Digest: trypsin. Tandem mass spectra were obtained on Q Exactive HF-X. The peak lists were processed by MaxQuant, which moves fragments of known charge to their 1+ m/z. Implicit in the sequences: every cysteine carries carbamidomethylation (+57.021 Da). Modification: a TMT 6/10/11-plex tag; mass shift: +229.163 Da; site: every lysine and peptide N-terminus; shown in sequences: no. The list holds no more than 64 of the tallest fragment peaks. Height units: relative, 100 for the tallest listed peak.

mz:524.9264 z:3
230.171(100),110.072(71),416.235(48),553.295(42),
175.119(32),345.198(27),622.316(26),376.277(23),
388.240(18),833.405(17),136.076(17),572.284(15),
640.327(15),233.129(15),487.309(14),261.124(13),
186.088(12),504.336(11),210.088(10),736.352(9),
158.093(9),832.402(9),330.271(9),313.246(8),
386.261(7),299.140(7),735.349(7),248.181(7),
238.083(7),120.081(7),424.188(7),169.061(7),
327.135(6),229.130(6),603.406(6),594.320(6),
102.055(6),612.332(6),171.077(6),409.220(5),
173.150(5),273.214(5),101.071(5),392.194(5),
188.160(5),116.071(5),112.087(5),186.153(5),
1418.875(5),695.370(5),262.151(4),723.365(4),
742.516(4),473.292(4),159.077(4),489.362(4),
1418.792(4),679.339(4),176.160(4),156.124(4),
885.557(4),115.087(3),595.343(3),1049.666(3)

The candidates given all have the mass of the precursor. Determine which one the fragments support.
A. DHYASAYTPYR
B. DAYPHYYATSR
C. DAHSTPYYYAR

C
The b and y ion matches total 2 for A, 4 for B and 9 for C.

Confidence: very high, 99%
Ion assignments:
| m/z | ion |
|---|---|
| 110.072 | imm. H |
| 112.087 | imm. R-NH3 |
| 136.076 | imm. Y |
| 158.093 | y_1-NH3 |
| 175.119 | y_1 |
| 229.130 | y_2-NH3 |
| 230.171 | cleaved tag |
| 233.129 | int PY-CO |
| 261.124 | int PY |
| 299.140 | int YY-CO |
| 327.135 | int YY |
| 345.198 | b_1 |
| 388.240 | a_2 |
| 392.194 | y_3-NH3 |
| 409.220 | y_3 |
| 416.235 | b_2 |
| 424.188 | int PYY |
| 553.295 | b_3 |
| 572.284 | y_4 |
| 612.332 | a_4 |
| 622.316 | b_4-H2O |
| 640.327 | b_4 |
| 723.365 | b_5-H2O |
| 735.349 | y_5 |
| 832.402 | y_6 |